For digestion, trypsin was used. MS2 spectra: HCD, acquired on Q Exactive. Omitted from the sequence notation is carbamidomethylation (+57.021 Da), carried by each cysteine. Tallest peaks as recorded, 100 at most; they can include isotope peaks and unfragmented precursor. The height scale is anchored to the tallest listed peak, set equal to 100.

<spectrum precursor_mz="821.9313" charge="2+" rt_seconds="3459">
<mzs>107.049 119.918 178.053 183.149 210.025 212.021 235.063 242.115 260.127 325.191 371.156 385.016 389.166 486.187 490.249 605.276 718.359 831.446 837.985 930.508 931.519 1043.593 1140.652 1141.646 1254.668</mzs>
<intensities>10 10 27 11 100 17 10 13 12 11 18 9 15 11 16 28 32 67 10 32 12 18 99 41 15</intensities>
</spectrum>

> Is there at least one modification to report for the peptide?
No, none to report.

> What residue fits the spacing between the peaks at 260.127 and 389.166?
With a residue mass of 129.043, glutamate (E) matches the gap of 129.039.

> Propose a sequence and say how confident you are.
TGTENPLVLIDEVDK, probability 99%

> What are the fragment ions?
242.115 -> b3-H2O; 260.127 -> b3; 371.156 -> b4-H2O; 389.166 -> b4; 486.187 -> b5-NH3; 490.249 -> y4; 605.276 -> y5; 718.359 -> y6; 831.446 -> y7; 930.508 -> y8; 931.519 -> y8 13C; 1043.593 -> y9; 1140.652 -> y10; 1141.646 -> y10 13C

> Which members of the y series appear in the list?
y4, y5, y6, y7, y8, y9 and y10.